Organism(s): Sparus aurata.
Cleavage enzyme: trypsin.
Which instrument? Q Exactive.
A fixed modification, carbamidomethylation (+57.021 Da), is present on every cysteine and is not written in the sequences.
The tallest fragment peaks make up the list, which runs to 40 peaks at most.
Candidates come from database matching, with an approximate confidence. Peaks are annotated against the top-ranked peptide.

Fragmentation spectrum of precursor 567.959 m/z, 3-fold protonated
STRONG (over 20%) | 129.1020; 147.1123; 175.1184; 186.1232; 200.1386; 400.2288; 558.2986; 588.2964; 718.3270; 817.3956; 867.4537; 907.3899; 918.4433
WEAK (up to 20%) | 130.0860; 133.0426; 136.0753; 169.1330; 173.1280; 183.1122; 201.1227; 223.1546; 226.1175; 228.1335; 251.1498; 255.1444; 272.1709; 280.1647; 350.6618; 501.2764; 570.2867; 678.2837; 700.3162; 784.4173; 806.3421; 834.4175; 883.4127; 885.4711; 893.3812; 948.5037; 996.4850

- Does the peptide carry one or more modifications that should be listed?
  No, there is none to report.

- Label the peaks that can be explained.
  175.1184 = y1 | 272.1709 = y2 | 400.2288 = y4 | 501.2764 = y5 | 558.2986 = y6 | 718.3270 = y7 | 817.3956 = y8 | 918.4433 = y9 | 200.1386 = b2 | 588.2964 = b6 | 784.4173 = b8 | 885.4711 = b9 | 255.1444 = y2-17 | 700.3162 = y7-18 | 350.6618 = y7-18^2 | 183.1122 = b2-17 | 570.2867 = b6-18 | 867.4537 = b9-18 | 173.1280 = int VT-28 | 201.1227 = int VT | 226.1175 = int GAP | 133.0426 = Imm-C(cam)

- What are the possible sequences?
  AKTEGTPVTVCGTGAPR
Posterior probability: 0.99

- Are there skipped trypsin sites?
  Missed sites: 1, after K2.

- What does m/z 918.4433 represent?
  The ion observed at m/z 918.4433 is y9. It represents the last 9 residues (TVCGTGAPR), charge 1+.